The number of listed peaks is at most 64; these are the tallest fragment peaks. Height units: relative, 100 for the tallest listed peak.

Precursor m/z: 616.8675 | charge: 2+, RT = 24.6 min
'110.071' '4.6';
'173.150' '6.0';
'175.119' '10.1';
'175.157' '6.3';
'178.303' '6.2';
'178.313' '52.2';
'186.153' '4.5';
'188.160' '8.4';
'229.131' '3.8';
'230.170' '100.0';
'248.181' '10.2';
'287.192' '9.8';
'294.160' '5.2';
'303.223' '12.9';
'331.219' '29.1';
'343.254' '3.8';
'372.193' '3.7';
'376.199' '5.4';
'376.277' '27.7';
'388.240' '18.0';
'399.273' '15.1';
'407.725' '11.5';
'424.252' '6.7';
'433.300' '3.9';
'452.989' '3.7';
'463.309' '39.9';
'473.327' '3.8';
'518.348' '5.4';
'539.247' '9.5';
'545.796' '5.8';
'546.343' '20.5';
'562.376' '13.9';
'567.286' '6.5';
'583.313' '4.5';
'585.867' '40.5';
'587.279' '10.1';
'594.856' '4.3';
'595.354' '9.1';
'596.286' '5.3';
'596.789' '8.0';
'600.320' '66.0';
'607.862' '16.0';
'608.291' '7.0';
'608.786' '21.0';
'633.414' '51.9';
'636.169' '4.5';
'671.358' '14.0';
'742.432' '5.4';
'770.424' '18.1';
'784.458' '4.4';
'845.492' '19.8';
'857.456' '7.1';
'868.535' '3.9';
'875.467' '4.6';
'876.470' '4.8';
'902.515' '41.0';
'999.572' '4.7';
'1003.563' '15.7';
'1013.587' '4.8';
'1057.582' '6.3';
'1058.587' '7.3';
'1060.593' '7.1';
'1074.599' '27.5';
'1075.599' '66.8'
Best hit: (+229.16)-TGPDAVSK(+229.16) (confidence 0.99)
Modified residues: a TMT 6/10/11-plex tag on the N-terminus and a TMT 6/10/11-plex tag on K8 | Explained intensity: 49% | Cleavages seen: 6 of 7 | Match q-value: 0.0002 | Order not shown by the fragments: P3-D4
Peaks accounted for: [(230.170, "cleaved tag"), (303.223, "a1"), (331.219, "b1"), (376.277, "y1"), (388.240, "b2"), (463.309, "y2"), (562.376, "y3"), (600.320, "b4"), (607.862, "precursor-H2O(2+)"), (633.414, "y4"), (671.358, "b5"), (742.432, "a6"), (770.424, "b6"), (845.492, "y6"), (857.456, "b7"), (902.515, "y7")]

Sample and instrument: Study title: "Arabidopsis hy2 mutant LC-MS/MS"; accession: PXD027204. Species of origin: Arabidopsis thaliana. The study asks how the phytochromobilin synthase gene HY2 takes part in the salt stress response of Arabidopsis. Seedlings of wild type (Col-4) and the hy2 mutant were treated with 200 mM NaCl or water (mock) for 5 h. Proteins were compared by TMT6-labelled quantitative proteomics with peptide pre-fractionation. Sample details: strain: Col-4; material: seedlings; genotype: wild type; medium: half-strength Murashige and Skoog, 1% sucrose, agar; fraction: 5. Proteins were subjected to digestion with trypsin. Spectra were recorded on Orbitrap Fusion Lumos using HCD fragmentation.